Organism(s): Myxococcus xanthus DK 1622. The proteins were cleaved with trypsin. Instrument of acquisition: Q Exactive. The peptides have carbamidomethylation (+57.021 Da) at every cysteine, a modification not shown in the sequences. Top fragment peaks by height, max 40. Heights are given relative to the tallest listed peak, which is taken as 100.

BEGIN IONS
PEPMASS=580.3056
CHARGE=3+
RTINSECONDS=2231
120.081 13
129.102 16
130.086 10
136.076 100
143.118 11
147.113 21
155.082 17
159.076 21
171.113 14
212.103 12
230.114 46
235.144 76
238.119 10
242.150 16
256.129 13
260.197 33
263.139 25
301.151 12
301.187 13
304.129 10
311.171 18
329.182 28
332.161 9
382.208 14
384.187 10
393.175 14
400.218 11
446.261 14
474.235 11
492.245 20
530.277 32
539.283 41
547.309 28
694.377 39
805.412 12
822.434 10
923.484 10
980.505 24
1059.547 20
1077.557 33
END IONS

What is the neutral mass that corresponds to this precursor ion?
Multiplying (m/z − 1.00728) by 3 gives a neutral mass of 1737.895 Da.

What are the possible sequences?
VYSAAVAPGTQFTGELK, 99%

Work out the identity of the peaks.
120.081 -> F immonium; 129.102 -> y1-H2O+; 130.086 -> y1-NH3+; 136.076 -> Y immonium; 143.118 -> internal AV-CO; 147.113 -> y1+; 155.082 -> internal PG; 159.076 -> internal SA; 171.113 -> internal AV; 212.103 -> internal TQ-H2O; 230.114 -> internal TQ; 235.144 -> a2+; 238.119 -> internal PGT-H2O; 242.150 -> internal AAV; 256.129 -> internal PGT; 260.197 -> y2+; 263.139 -> b2+; 329.182 -> internal SAAV; 332.161 -> b3-H2O+; 384.187 -> internal PGTQ; 393.175 -> internal YSAA; 446.261 -> y4+; 474.235 -> b5-H2O+; 492.245 -> b5+; 530.277 -> y5-NH3+; 539.283 -> y10++; 547.309 -> y5+; 694.377 -> y6+; 805.412 -> y7-NH3+; 822.434 -> y7+; 923.484 -> y8+; 980.505 -> y9+; 1059.547 -> y10-H2O+; 1077.557 -> y10+

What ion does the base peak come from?
Ion: Y immonium. m/z: 136.076. Corresponds to the immonium ion of tyrosine.

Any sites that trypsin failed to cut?
No, none.